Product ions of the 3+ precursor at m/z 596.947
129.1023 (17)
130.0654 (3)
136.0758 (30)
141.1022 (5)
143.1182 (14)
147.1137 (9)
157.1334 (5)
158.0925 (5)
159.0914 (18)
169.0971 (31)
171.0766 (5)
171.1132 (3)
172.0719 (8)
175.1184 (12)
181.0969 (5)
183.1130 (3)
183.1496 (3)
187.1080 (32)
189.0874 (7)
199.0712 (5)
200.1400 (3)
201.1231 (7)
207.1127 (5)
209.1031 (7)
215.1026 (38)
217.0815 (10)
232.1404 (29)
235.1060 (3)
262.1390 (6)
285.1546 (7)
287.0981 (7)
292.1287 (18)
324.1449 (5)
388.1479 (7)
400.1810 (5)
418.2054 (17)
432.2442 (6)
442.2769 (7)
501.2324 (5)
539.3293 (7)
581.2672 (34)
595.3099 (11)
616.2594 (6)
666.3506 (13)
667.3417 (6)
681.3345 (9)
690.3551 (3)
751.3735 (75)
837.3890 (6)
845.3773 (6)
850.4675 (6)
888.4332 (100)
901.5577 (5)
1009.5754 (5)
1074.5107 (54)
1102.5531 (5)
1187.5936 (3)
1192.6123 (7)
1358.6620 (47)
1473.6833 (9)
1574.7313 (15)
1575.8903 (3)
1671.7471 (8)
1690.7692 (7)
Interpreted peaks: [(136.0758, "immonium Y"), (143.1182, "internal-AV-28"), (158.0925, "y(1)-17"), (159.0914, "immonium W"), (171.1132, "internal-AV"), (172.0719, "internal-GN"), (175.1184, "y(1)"), (181.0969, "y(3)(2+)"), (187.1080, "a(2)"), (189.0874, "internal-DT-28"), (199.0712, "internal-DT-18"), (209.1031, "internal-HA"), (215.1026, "b(2)"), (217.0815, "internal-DT"), (232.1404, "y(2)"), (285.1546, "internal-GNL"), (287.0981, "internal-DGN"), (324.1449, "internal-WH"), (388.1479, "internal-TDGN"), (400.1810, "internal-DGNL"), (418.2054, "y(4)"), (581.2672, "y(5)"), (751.3735, "y(7)"), (845.3773, "y(15)(2+)"), (888.4332, "y(8)"), (1074.5107, "y(9)"), (1187.5936, "y(10)"), (1358.6620, "y(12)"), (1473.6833, "y(13)"), (1574.7313, "y(14)"), (1671.7471, "y(15)-18")]
Top hit: VDTDGNLWHAVYGEGR - 99%
Chemical formula: C78H113N23O26 | Calculated mass: 1787.8227 Da | Explained intensity: 72% | Bond coverage: 13 of 15 | Protein match: SMP-30/Gluconolactonase/LRE-like region domain-containing protein (BJF96_g8907, A0A2J8BSL2) | Position in protein: 216-231 | Residues the ladder does not order: G5-N6, A10-V11

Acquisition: Organism of origin: Verticillium dahliae JR2. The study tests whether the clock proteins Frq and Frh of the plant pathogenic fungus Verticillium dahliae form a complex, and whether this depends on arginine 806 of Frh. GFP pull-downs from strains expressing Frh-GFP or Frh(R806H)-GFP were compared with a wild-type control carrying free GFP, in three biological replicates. Recorded for this sample: strain: JR2; material: mycelium; medium: simulated xylem medium; time: 2 days; extract: GFP pull-down eluate. Proteins were proteolysed with trypsin. Run on Q Exactive HF. Charge deconvolution was applied to those fragments whose charge was readable.